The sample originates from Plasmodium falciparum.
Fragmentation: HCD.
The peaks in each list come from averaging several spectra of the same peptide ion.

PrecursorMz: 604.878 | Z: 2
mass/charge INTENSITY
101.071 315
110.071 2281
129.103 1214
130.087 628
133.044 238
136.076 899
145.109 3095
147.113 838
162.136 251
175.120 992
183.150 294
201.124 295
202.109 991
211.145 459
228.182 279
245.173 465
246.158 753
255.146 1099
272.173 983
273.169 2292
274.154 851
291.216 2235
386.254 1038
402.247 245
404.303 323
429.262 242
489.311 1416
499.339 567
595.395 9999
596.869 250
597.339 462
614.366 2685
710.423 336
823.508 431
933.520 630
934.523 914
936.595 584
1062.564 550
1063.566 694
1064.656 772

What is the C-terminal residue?
Arginine, symbol R.

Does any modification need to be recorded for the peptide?
Yep: an iTRAQ 4-plex tag on the N-terminus.

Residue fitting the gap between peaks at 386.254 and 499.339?
Gap 113.085: leucine or isoleucine (L/I), residue mass 113.084.

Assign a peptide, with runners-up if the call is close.
1) [+144.1021]-QIIDPIIPR, confident, 99%

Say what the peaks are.
m/z 175.120: y1
m/z 272.173: y2
m/z 595.395: y5
m/z 710.423: y6
m/z 823.508: y7
m/z 936.595: y8
m/z 273.169: b1
m/z 386.254: b2
m/z 499.339: b3
m/z 614.366: b4
m/z 255.146: y2-NH3
m/z 597.339: b4-NH3
m/z 245.173: a1
m/z 183.150: int. PI-CO
m/z 211.145: int. PI
m/z 101.071: immonium Q
m/z 145.109: intact tag

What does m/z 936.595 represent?
m/z: 936.595 | Ion: y8 | Description: the last 8 residues (IIDPIIPR), charge 1+

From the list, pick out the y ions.
y1, y2, y5, y6, y7 and y8.

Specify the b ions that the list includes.
b1, b2, b3 and b4.